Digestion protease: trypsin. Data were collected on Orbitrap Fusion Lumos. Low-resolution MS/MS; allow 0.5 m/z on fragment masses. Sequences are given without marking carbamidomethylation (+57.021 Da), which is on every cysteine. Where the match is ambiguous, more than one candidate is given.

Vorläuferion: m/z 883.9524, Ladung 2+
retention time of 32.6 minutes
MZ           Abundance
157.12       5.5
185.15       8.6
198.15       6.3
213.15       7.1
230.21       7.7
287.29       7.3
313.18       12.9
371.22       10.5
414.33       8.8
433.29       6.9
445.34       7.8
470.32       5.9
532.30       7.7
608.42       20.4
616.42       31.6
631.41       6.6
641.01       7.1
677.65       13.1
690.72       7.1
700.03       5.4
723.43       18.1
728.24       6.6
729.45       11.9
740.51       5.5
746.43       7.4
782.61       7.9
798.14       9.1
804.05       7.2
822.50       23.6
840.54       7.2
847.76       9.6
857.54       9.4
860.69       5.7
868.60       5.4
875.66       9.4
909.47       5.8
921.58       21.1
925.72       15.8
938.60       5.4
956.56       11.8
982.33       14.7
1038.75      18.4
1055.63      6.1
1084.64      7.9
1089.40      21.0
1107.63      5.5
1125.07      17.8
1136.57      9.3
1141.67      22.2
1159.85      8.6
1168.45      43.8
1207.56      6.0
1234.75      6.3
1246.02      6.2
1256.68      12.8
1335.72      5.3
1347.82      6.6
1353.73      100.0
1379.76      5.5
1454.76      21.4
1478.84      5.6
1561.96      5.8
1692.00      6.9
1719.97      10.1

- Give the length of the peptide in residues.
  Residues: 17.

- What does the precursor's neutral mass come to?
  With 1.00728 as the proton mass, (m/z − 1.00728) × 2 = 1765.890 Da.

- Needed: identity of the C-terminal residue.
  Lysine (K).

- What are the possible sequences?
  ALQTPDGYVVDYGAVAK (99%)

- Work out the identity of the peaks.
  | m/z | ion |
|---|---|
| 157.12 | a(2) |
| 185.15 | b(2) |
| 313.18 | b(3) |
| 371.22 | y(4)-NH3 |
| 414.33 | b(4) |
| 445.34 | y(5) |
| 608.42 | y(6) |
| 677.65 | y(13)++ |
| 723.43 | y(7) |
| 822.50 | y(8) |
| 921.58 | y(9) |
| 1084.64 | y(10) |
| 1141.67 | y(11) |
| 1256.68 | y(12) |
| 1335.72 | y(13)-H2O |
| 1353.73 | y(13) |
| 1379.76 | b(13) |
| 1454.76 | y(14) |